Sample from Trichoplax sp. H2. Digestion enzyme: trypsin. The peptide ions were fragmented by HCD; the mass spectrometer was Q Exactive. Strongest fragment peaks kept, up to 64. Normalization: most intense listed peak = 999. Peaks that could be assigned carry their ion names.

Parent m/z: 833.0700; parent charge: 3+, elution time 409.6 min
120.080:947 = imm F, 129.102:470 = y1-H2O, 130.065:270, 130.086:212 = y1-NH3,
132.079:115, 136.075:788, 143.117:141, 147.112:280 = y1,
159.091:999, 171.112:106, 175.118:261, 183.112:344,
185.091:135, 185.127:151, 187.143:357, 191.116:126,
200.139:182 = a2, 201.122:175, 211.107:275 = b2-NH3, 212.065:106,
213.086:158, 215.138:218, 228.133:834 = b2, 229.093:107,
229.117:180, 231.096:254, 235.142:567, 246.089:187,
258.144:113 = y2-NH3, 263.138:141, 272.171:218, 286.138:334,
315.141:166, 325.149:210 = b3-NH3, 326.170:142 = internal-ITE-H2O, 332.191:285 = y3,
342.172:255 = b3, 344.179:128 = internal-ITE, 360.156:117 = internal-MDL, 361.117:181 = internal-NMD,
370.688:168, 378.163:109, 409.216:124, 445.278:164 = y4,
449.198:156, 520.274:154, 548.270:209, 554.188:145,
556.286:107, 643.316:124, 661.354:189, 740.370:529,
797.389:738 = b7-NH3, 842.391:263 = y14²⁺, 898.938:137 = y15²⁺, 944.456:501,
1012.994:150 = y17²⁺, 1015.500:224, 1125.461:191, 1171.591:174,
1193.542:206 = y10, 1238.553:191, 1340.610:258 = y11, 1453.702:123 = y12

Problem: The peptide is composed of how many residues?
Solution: The peptide has 21 residues.

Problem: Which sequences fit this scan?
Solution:
1) LNNMDLITEIFSEC[Carbamidomethyl]KDEIGQK: confident

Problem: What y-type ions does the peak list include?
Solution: y1, y3, y4, y10, y11, y12, y14, y15 and y17.

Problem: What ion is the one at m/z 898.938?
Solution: The peak at m/z 898.938 comes from y15²⁺, that is, the last 15 residues (ITEIFSECKDEIGQK), charge 2+.

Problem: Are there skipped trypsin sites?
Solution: The number of missed sites is 1: after K15.